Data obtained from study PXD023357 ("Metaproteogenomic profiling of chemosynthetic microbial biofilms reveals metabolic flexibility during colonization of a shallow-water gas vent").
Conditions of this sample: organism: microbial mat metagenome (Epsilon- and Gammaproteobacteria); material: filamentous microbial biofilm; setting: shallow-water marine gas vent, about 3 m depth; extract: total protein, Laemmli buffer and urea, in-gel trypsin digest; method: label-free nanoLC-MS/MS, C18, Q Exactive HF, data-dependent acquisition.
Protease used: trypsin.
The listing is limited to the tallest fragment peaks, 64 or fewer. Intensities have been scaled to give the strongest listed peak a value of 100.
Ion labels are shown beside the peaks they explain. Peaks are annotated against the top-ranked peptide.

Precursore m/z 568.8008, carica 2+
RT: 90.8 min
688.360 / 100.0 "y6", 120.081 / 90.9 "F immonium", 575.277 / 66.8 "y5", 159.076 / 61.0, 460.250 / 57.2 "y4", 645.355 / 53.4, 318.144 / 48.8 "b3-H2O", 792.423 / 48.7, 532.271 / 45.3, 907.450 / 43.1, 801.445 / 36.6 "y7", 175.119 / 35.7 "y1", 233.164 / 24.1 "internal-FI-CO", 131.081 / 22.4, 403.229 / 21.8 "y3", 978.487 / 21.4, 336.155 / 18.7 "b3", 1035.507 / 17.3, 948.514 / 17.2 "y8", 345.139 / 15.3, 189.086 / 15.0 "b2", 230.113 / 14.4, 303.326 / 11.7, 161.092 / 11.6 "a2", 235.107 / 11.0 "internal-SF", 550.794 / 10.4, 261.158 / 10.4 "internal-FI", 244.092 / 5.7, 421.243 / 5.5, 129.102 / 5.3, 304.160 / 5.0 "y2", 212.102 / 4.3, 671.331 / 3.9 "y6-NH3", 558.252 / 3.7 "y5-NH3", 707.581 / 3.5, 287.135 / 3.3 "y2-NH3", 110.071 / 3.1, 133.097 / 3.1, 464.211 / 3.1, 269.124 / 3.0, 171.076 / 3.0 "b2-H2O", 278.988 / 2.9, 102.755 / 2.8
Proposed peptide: TSFIIN[Deamidated]GVER 99%
Mods: deamidation on N6; Molecular formula: C50H81N13O17; Calculated mass: 1135.5873 Da; Error: -0.3 ppm; Matched intensity: 59%; Bond coverage: 8 of 9; Measured neutral mass: 1135.587 Da; Stretches of unproven order: T1-S2